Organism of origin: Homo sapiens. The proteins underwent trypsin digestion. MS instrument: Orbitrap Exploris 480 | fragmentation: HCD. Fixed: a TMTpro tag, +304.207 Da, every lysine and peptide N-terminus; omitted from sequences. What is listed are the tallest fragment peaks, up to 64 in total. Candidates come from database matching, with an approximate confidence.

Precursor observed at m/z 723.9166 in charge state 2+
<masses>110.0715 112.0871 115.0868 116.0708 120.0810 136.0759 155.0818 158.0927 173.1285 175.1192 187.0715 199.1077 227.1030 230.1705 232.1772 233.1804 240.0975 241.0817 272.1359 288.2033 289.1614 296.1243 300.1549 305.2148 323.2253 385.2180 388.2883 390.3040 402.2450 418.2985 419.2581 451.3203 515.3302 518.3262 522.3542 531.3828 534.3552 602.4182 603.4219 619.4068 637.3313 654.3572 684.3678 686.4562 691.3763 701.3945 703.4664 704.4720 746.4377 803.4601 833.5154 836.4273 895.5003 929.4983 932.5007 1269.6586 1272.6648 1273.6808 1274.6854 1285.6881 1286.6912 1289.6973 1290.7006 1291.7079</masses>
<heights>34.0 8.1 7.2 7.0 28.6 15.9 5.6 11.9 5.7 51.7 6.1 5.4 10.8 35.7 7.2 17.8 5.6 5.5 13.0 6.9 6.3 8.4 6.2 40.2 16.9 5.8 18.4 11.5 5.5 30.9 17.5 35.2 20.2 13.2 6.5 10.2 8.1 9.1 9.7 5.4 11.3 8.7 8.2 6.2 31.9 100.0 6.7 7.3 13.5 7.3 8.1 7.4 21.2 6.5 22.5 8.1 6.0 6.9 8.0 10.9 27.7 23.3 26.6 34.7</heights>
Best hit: NVLDGELLNR
Certainty: confident
Other contenders: nothing close
PTMs: only the fixed ones | Chemical formula: C56[13C]7H108N16[15N]2O20 | Precursor error: +1.6 ppm | Backbone bonds with an ion: 8 of 9 | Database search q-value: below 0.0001 | From protein: Cleavage and polyadenylation specificity factor subunit 1 (CPSF1, Q10570) | Precursor neutral mass: 1445.819 Da
Fragment matches:
* 701.3945 = y6
* 175.1192 = y1
* 305.2148 = whole tag
* 932.5007 = b6
* 515.3302 = y4
* 419.2581 = b1
* 746.4377 = b4
* 518.3262 = b2
* 272.1359 = y2-NH3
* 158.0927 = y1-NH3
* 684.3678 = y6-NH3
* 112.0871 = R-NH3 immonium
* 803.4601 = b5
* 929.4983 = y8
* 289.1614 = y2
* 300.1549 = GEL internal
* 385.2180 = y3-NH3
* 402.2450 = y3